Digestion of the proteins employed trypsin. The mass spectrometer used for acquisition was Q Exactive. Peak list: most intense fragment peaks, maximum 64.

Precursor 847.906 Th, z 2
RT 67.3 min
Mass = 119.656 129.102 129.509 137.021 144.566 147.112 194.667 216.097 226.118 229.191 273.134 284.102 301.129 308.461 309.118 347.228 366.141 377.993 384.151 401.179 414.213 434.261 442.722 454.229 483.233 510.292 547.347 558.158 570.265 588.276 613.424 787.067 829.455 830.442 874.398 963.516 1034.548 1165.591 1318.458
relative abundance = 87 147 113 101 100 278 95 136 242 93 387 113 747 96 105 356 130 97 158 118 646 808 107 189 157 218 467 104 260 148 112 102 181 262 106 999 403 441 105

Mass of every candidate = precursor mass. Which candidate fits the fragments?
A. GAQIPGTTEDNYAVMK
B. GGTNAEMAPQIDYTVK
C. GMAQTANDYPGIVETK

B; GGTNAEMAPQIDYTVK. b and y ion matches: 1 for A, 8 for B and 1 for C.

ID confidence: 99%
Fragment assignments: 963.516: y8+, 1165.591: y10+, 1034.548: y9+, 347.228: y3+, 147.112: y1+, 510.292: y4+, 454.229: int PQID, 384.151: b5-NH3+, 129.102: y1-H2O+, 216.097: b3+, 401.179: b5+